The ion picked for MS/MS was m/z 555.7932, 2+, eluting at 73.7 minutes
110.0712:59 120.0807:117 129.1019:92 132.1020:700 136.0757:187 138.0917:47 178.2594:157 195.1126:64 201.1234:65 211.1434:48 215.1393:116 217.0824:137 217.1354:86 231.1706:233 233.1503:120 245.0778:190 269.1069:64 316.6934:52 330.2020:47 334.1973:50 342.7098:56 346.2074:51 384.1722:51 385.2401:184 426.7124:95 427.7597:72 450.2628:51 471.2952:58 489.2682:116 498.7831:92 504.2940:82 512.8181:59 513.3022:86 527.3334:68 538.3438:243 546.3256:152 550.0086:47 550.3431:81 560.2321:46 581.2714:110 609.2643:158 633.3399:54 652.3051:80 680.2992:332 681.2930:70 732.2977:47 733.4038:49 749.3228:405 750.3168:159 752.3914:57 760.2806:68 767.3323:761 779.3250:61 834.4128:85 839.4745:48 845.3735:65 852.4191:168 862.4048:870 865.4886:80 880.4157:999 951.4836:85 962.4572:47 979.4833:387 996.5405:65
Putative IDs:
#1 DELNHASLVL (99%)
Molecular formula: C48H79N13O17
Precursor mass error: +0.1 ppm
Matched intensity: 60%
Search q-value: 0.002
Species: Homo sapiens
Fragment assignments: 132.1020 [y1], 231.1706 [y2], 245.0778 [b2], 609.2643 [b5], 680.2992 [b6], 767.3323 [b7], 384.1722 [b7++], 880.4157 [b8], 979.4833 [b9], 749.3228 [b7-H2O], 862.4048 [b8-H2O], 962.4572 [b9-NH3], 217.0824 [a2], 581.2714 [a5], 652.3051 [a6], 852.4191 [a8], 201.1234 [internal SL], 110.0712 [immonium H]

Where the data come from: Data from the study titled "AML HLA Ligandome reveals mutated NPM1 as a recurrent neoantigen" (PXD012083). Sample source (organism): Homo sapiens. Sample conditions: clinical group: acute myeloid leukemia; extract: HLA-bound peptides (immunoprecipitation). These peptides were analyzed without prior protease digestion. Which fragmentation method? HCD.